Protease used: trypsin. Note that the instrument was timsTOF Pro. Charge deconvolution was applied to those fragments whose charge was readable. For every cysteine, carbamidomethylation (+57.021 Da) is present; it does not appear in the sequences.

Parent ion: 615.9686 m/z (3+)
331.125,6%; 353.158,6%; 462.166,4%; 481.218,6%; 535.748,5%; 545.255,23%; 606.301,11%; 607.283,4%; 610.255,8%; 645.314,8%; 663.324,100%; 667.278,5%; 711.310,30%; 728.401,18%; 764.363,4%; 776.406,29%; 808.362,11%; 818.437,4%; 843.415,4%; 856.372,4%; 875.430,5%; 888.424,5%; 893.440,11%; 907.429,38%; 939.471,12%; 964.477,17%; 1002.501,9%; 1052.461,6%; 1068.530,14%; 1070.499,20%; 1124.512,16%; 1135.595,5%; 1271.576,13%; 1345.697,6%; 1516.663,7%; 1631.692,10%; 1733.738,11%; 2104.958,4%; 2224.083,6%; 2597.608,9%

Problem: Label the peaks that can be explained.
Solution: 353.158 b3, 481.218 b4, 535.748 b9++, 606.301 y6, 610.255 b5, 645.314 y7-H2O, 663.324 y7, 711.310 b6, 776.406 y8, 808.362 b7, 907.429 b8, 939.471 y9, 1070.499 b9, 1135.595 y11

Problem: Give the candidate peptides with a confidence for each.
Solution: {"SQHQETPVYLGATAGMR": "99%"}

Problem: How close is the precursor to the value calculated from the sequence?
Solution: The error is 0.0 ppm, given a calculated m/z of 615.9686.

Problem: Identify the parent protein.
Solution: Ectonucleoside triphosphate diphosphohydrolase 1 (ENTPD1, P49961), residues 119 to 135.

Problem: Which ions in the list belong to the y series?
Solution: y6, y7, y8, y9 and y11.

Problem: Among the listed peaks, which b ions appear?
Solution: b3, b4, b5, b6, b7, b8 and b9.